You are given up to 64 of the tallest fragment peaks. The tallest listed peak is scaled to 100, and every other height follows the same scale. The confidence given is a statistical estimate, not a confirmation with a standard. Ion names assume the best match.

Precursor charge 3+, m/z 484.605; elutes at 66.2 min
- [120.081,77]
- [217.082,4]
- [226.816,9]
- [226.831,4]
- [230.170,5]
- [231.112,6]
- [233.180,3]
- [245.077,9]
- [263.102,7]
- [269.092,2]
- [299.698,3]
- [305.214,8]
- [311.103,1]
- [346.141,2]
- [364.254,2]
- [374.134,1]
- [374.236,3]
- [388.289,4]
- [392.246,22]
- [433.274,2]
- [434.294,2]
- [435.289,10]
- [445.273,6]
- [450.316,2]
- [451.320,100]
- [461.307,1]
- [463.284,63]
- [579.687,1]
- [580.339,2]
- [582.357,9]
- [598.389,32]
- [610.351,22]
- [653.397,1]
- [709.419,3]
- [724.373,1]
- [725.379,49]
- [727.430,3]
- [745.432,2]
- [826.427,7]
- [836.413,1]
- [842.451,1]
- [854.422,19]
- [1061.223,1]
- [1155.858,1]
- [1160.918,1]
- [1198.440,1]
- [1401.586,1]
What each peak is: 451.320 y1 | 598.389 y2 | 299.698 y2(2+) | 727.430 y3 | 842.451 y4 | 392.246 b1 | 463.284 b2 | 610.351 b3 | 725.379 b4 | 854.422 b5 | 434.294 y1-17 | 709.419 y3-18 | 445.273 b2-18 | 836.413 b5-18 | 364.254 a1 | 435.289 a2 | 582.357 a3 | 826.427 a5 | 217.082 internal-DE-28 | 245.077 internal-DE | 263.102 internal-FD | 120.081 immonium F | 305.214 tag ion
Proposed sequence: [TMTpro]-SAFDEFK[TMTpro] (99%)
Formula: C55[13C]14H104N10[15N]4O19
Explained intensity: 89%
Source protein: Putative methyl accepting chemotaxis protein (Bd1873, Q6MLY0)
Residues: 112-118
Organism: Bdellovibrio bacteriovorus
Observed mass: 1450.793 Da
Order not shown by the fragments: none

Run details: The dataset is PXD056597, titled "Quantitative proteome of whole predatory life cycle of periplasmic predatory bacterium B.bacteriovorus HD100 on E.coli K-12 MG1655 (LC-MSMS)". This sample is of Bdellovibrio bacteriovorus HD100 origin. Sample conditions: strain: HD100 and K-12 MG1655; material: cell pellet; genotype: wild type; medium: Ca/HEPES buffer. Digestion of the proteins employed trypsin. The mass spectrometer used for acquisition was Orbitrap Fusion Lumos.